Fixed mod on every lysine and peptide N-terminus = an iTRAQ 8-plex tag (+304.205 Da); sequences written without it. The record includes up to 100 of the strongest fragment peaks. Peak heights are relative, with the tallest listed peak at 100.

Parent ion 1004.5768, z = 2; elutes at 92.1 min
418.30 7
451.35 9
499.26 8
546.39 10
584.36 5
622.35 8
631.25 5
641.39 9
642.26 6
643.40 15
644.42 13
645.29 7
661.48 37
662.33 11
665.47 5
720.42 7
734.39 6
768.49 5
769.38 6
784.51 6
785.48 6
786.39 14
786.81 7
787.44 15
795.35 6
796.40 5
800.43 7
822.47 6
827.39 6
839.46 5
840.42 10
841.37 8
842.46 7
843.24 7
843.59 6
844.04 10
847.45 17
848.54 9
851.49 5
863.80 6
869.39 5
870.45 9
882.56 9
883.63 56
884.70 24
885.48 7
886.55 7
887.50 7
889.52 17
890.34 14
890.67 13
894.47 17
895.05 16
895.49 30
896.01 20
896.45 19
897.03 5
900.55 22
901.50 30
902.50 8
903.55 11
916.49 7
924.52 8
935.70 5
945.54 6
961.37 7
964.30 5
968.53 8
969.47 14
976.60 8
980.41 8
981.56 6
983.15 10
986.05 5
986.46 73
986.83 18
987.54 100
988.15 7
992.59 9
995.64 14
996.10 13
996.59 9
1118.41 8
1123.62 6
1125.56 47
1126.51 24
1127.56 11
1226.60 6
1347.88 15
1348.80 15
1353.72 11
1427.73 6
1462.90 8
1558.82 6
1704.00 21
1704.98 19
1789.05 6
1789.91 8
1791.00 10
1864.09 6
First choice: IQDWYDKK, probability 0.98
Theoretical neutral mass: 2007.1557 Da
Precursor error: -8.3 ppm
Cleavages seen: 6 of 7
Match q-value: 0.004
Source protein: Keratin, type I cytoskeletal 9 (KRT9, P35527)
Location: 185-192
Protein's organism: Homo sapiens
Observed mass: 2007.139 Da
Order not shown by the fragments: Y5-D6
What each peak is: y2 at 883.63, b6 at 1125.56, b3 at 661.48, b6 isotope at 1126.51, y2 isotope at 884.70, b4 at 847.45, y5 at 1347.88, b3-H2O at 643.40, y5 isotope at 1348.80, prec-H2O^2 at 995.64, b3 isotope at 662.33, b2 at 546.39, b5-H2O at 992.59, y1 at 451.35, b4 isotope at 848.54, y6 at 1462.90, b1 at 418.30

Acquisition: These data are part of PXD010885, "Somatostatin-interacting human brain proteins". The sample originates from Homo sapiens. For digestion, trypsin was used. Measured on Orbitrap Fusion ETD (CID). The fragment scans are low resolution (about ±0.5 m/z).